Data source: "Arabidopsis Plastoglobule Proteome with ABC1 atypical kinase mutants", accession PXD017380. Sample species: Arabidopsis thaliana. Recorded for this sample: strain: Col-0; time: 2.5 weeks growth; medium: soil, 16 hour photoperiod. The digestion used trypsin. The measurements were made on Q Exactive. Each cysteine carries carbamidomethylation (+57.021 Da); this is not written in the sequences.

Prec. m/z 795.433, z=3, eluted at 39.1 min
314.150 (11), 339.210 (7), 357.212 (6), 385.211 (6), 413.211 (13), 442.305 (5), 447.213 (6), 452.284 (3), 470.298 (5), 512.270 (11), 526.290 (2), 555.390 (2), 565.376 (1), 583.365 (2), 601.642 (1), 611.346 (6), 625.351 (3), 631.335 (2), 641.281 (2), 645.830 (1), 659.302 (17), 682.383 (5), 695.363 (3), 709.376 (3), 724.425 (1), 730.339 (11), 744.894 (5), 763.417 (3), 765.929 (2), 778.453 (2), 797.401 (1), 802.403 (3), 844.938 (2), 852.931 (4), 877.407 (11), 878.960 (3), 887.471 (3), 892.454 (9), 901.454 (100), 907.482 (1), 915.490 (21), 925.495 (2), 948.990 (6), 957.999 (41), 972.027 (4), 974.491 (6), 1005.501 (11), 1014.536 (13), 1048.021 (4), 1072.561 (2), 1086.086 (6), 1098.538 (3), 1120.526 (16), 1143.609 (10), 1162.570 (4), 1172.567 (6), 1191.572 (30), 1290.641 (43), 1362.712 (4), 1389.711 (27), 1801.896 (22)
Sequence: GVSLLLPTDVVVADKFAPDANS(fo)K
ID confidence: 85%
Competing matches: none found
Formula: C107H174N26O35 | Calculated mass: 2383.2635 Da | Matched intensity: 75% | Bond coverage: 15 of 22 | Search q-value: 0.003 | From protein: Phosphoglycerate kinase 1, chloroplastic (PGK1, Q9LD57) | Location: 337-359 | Neutral mass: 2383.277 Da | Residues whose order the peaks leave open: G1-L4, P18-D19, A20-K23
What each peak is:
m/z 447.213: y_4
m/z 659.302: y_6
m/z 730.339: y_7
m/z 877.407: y_8
m/z 1005.501: y_9
m/z 1120.526: y_10
m/z 1191.572: y_11
m/z 1290.641: y_12
m/z 645.830: y_12^2+
m/z 1389.711: y_13
m/z 695.363: y_13^2+
m/z 744.894: y_14^2+
m/z 802.403: y_15^2+
m/z 852.931: y_16^2+
m/z 1801.896: y_17
m/z 901.454: y_17^2+
m/z 957.999: y_18^2+
m/z 1014.536: y_19^2+
m/z 357.212: b_4
m/z 470.298: b_5
m/z 641.281: y_6-H2O
m/z 892.454: y_17-H2O^2+
m/z 948.990: y_18-H2O^2+
m/z 452.284: b_5-H2O
m/z 565.376: b_6-H2O
m/z 442.305: a_5
m/z 385.211: VVAD internal
m/z 512.270: PTDVV internal
m/z 611.346: PTDVVV internal